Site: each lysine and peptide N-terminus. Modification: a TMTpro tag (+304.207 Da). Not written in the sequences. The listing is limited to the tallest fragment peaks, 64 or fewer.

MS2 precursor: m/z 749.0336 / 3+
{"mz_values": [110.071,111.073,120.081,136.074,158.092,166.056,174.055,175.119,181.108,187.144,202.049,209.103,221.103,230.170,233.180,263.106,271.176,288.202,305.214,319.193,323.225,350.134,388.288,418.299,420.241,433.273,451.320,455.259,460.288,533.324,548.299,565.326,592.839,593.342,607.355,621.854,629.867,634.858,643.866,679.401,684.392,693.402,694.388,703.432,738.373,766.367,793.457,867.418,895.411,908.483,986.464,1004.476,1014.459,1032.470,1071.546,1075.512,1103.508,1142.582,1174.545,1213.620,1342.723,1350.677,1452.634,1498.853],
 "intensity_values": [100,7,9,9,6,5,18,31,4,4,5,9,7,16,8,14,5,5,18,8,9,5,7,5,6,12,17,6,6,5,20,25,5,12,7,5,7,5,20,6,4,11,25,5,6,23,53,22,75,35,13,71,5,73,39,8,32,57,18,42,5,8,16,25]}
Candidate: QDW[Dioxidation]EHAAYDVSFATIR
Confidence: 0.90
Elemental formula: C94[13C]7H146N24[15N]2O32 | Theoretical neutral mass: 2244.0772 Da | Precursor error: +0.8 ppm | Share of listed intensity explained: 75% | Order not shown by the fragments: A13-T14
Labelled peaks: 110.071 is imm. H | 111.073 is imm. H isotope | 120.081 is imm. F | 136.074 is imm. Y | 158.092 is y1-NH3 | 175.119 is y1 | 181.108 is int. HA-CO | 209.103 is int. HA | 271.176 is y2-NH3 | 288.202 is y2 | 305.214 is tag ion | 350.134 is int. AYD | 433.273 is b1 | 460.288 is y4 | 548.299 is b2 | 607.355 is y5 | 694.388 is y6 | 738.373 is a3 | 766.367 is b3 | 793.457 is y7 | 867.418 is a4 | 895.411 is b4 | 908.483 is y8 | 1004.476 is a5 | 1014.459 is b5-H2O | 1032.470 is b5 | 1071.546 is y9 | 1075.512 is a6 | 1103.508 is b6 | 1142.582 is y10 | 1174.545 is b7 | 1213.620 is y11 | 1350.677 is y12 | 1452.634 is b9

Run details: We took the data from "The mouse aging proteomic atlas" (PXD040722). Biological source: Mus musculus. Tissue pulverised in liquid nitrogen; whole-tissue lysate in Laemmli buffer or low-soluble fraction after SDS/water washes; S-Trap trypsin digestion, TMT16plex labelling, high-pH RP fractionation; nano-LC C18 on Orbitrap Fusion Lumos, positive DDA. The sample: strain: C57BL/6J; genotype: wild type; mixed in run: ages 6, 15, 24 and 30 months. Cleaved with trypsin. MS/MS acquired on Orbitrap Fusion Lumos.